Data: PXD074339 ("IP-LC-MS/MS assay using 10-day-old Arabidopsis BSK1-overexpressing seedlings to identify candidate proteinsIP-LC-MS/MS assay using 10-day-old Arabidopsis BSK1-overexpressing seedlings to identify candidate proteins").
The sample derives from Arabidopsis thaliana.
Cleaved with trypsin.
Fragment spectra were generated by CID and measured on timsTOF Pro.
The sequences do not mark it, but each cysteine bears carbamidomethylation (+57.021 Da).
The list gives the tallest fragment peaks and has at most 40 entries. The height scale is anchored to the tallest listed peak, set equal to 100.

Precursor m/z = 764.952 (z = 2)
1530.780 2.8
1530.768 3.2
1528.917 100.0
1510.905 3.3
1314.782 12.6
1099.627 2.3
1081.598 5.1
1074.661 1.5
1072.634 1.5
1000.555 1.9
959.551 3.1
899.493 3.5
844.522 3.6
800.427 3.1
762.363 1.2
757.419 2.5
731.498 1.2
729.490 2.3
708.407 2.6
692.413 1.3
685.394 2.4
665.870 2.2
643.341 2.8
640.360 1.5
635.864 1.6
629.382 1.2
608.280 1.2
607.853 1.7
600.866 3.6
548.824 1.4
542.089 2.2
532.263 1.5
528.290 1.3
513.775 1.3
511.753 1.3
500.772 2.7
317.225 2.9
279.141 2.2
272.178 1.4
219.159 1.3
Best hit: LTGGKLDDVTVIVAK
Est. probability: 99%
Mods: none
Monoisotopic mass: 1527.8872 Da
Order taken from the database: V13-K15
Explained peaks: 317.225 [y3], 729.490 [y7], 844.522 [y8], 959.551 [y9], 1072.634 [y10], 600.866 [y11²⁺], 629.382 [y12²⁺], 1314.782 [y13], 708.407 [y14²⁺], 685.394 [b7], 800.427 [b8], 899.493 [b9], 1000.555 [b10], 500.772 [b10²⁺], 1099.627 [b11], 1081.598 [b11-H2O], 1528.917 [precursor]